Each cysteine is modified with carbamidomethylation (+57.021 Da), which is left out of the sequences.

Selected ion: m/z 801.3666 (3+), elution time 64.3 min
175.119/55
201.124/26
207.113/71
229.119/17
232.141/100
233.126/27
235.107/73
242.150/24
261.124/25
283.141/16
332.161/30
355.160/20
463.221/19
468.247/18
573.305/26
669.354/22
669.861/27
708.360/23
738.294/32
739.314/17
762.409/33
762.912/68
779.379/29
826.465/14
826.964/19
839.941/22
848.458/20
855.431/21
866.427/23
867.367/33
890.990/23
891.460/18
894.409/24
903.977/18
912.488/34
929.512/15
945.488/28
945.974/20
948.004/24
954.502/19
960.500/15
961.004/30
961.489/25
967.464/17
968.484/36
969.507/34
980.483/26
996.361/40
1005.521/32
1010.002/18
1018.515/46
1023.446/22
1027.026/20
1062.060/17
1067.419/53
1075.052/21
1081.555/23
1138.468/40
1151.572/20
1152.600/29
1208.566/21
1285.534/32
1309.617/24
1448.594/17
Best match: IQNSVGQQVFFAAEESNM[Oxidation]CAR
Match confidence: low, 60%
Could also be: something unlisted (low, 40%)
Peak labels: 175.119 y1, 242.150 b2, 855.431 b8, 954.502 b9, 1448.594 y12
Further peaks fit a co-eluting peptide: DLFHPEQLITGKEDAANNYAR (3+), giving 229.119 b2, 779.379 y7, 894.409 y8, 980.483 b8, 1023.446 y9, 1208.566 y11, 1309.617 y12

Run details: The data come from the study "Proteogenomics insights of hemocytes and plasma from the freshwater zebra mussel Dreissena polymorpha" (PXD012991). Biological source: Dreissena polymorpha. The protein sample was treated with trypsin for digestion. Recorded on Q Exactive.